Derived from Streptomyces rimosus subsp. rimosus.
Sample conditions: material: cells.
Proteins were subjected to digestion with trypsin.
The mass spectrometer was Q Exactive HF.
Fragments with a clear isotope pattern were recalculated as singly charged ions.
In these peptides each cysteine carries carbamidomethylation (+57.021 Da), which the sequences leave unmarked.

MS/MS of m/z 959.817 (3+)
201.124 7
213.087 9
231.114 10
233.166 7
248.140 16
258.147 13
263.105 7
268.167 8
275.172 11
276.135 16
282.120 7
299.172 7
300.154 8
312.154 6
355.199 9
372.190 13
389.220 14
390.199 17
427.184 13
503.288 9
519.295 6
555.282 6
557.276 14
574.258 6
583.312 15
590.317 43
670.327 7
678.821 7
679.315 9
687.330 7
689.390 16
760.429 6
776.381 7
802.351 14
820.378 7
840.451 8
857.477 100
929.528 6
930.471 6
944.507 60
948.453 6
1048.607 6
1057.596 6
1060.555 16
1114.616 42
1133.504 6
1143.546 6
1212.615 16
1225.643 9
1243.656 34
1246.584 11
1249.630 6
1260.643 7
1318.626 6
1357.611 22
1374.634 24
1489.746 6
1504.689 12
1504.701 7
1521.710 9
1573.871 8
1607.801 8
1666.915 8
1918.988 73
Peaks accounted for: 275.172 [y2]; 390.199 [y3]; 503.288 [y4]; 590.317 [y5]; 689.390 [y6]; 760.429 [y7]; 857.477 [y8]; 944.507 [y9]; 1057.596 [y10]; 1114.616 [y11]; 1243.656 [y12]; 276.135 [b2]; 389.220 [b3]; 1374.634 [b12]; 1521.710 [b13]; 258.147 [y2-NH3]; 840.451 [y8-NH3]; 1225.643 [y12-H2O]; 372.190 [b3-NH3]; 557.276 [b5-NH3]; 687.330 [b6-H2O]; 802.351 [b7-H2O]; 1357.611 [b12-NH3]; 678.821 [b12-H2O^2]; 679.315 [b12-NH3^2]; 1504.689 [b13-NH3]; 248.140 [a2]; 201.124 [internal LS]; 213.087 [internal PD]; 263.105 [internal DF]; 268.167 [internal PAV]; 299.172 [internal LGQ]; 300.154 [internal IEG]; 312.154 [internal PDV]; 355.199 [internal GLSP]; 427.184 [internal PDVD]; 583.312 [internal PAVSID]
Peptide call: QFLGQMDKPDVDFIEGLSPAVSIDQK
Certainty: 99%
Molecular formula: C128H201N31O42S
Monoisotopic mass: 2876.4266 Da
Intensity explained: 70%
Source protein: UvrABC system protein A (uvrA4, A0ABY3Z8P0)
Location: 124-149